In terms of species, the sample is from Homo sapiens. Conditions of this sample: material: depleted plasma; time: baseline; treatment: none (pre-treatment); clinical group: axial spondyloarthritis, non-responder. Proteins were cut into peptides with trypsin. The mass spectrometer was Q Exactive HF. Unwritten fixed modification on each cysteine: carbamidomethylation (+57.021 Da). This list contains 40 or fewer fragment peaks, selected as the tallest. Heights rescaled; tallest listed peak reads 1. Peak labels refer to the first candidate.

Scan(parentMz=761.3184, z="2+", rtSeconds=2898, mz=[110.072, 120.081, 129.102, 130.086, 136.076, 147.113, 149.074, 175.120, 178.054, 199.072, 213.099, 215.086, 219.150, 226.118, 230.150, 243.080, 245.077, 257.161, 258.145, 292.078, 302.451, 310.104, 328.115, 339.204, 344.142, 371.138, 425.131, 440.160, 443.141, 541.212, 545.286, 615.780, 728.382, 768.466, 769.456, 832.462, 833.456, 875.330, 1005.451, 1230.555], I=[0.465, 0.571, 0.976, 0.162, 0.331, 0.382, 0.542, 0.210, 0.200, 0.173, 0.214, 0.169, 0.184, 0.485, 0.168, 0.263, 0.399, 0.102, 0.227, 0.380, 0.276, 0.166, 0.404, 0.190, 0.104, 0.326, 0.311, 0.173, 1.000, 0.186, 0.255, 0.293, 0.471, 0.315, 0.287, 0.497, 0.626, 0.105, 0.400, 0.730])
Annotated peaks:
y2+	213.099
y3+	344.142
y8+	1005.451
y10+	1230.555
y10++	615.780
b2+	292.078
y7-NH3+	875.330
internal PQL	339.204
Imm-H	110.072
Imm-Y	136.076
Proposed sequence: MCPQLQQYEMHG (moderate, 75%)
Precursor neutral mass: 1520.622 Da